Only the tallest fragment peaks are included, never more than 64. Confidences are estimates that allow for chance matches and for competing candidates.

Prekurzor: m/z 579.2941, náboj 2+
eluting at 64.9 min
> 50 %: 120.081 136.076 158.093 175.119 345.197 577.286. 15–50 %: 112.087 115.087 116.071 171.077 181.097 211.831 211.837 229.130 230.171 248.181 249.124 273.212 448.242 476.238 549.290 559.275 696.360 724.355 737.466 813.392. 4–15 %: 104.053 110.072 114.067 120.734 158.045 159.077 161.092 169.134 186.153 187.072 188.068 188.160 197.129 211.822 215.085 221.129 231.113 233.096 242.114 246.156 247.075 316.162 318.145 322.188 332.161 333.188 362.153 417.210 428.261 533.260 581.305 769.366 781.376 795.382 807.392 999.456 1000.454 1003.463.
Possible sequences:
1) [+229.1629]-DMTFTSAR [very high]
Modifications: a TMT 6/10/11-plex tag on the N-terminus
Formula: C46[13C]4H81N12[15N]O16S
Precursor mass error: -1.1 ppm
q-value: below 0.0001
From protein: DNA replication licensing factor Mcm7 (Mcm7, Q9XYU0)
Position in protein: 597-604
Species: Drosophila melanogaster
Precursor neutral mass: 1156.574 Da
Order not fixed by the main ion series: none
Annotation:
ion	m/z
imm M	104.053
imm R-NH3	112.087
imm F	120.081
y1-NH3	158.093
internal-SA	159.077
y1	175.119
internal-MT-H2O	215.085
internal-TF-CO	221.129
y2-NH3	229.130
tag ion	230.171
internal-TF-H2O	231.113
internal-MT	233.096
y2	246.156
internal-TF	249.124
y3-NH3	316.162
y3	333.188
b1	345.197
y4-NH3	417.210
a2	448.242
b2	476.238
a3	549.290
b3-H2O	559.275
b3	577.286
y5	581.305
a4	696.360
b4	724.355
y7-H2O	795.382
b5-H2O	807.392
y7	813.392

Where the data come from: The material is from Drosophila melanogaster. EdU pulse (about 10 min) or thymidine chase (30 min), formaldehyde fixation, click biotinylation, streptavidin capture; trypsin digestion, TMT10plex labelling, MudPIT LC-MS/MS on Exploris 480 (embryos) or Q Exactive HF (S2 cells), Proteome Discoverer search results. Recorded for this sample: material: whole embryos; time: 3-5 h after egg laying (post-MZT); extract: iPOND streptavidin pull-down of EdU-labelled nascent chromatin; multiplexed conditions: EdU pulse and thymidine chase replicates. Digestion protease: trypsin. The peptide ions were fragmented by HCD.